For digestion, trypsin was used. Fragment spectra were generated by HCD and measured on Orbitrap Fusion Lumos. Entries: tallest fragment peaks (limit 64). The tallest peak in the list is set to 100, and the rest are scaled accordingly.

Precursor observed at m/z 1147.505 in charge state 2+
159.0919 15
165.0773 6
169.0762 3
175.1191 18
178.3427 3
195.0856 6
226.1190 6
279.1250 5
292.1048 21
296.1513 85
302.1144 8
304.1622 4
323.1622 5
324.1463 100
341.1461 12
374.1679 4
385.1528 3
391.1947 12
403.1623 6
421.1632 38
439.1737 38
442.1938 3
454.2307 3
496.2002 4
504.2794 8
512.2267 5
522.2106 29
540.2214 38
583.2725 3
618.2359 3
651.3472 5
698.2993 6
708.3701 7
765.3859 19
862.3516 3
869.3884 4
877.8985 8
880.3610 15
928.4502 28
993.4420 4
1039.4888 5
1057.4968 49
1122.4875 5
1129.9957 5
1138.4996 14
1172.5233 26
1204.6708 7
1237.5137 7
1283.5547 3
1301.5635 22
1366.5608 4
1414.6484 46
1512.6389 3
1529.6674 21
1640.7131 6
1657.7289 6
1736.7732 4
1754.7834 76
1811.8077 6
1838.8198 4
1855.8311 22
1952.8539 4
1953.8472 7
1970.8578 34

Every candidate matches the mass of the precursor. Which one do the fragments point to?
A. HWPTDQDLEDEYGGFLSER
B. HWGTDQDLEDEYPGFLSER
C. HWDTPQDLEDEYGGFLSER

Which one? C, HWDTPQDLEDEYGGFLSER.

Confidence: 0.99
Identified fragments: imm W 159.0919, y1 175.1191, internal PQ 226.1190, a2 296.1513, internal WD 302.1144, y2 304.1622, b2 324.1463, internal PQD 341.1461, y3-NH3 374.1679, internal WDT-H2O 385.1528, y3 391.1947, internal WDT 403.1623, b3-H2O 421.1632, b3 439.1737, internal DTPQ 442.1938, internal PQDL 454.2307, y4 504.2794, a4 512.2267, b4-H2O 522.2106, b4 540.2214, internal PQDLE 583.2725, y5 651.3472, internal PQDLED 698.2993, y6 708.3701, y7 765.3859, b7-H2O 862.3516, y15-NH3++ 869.3884, y15++ 877.8985, b7 880.3610, y8 928.4502, b8 993.4420, y9-H2O 1039.4888, y9 1057.4968, b9 1122.4875, parent-H2O++ 1138.4996, y10 1172.5233, b10 1237.5137, y11-H2O 1283.5547, y11 1301.5635, b11 1366.5608, y12 1414.6484, y13-NH3 1512.6389, y13 1529.6674, y14-NH3 1640.7131, y14 1657.7289, y15-H2O 1736.7732, y15 1754.7834, y16-NH3 1838.8198, y16 1855.8311, y17-H2O 1952.8539, y17-NH3 1953.8472, y17 1970.8578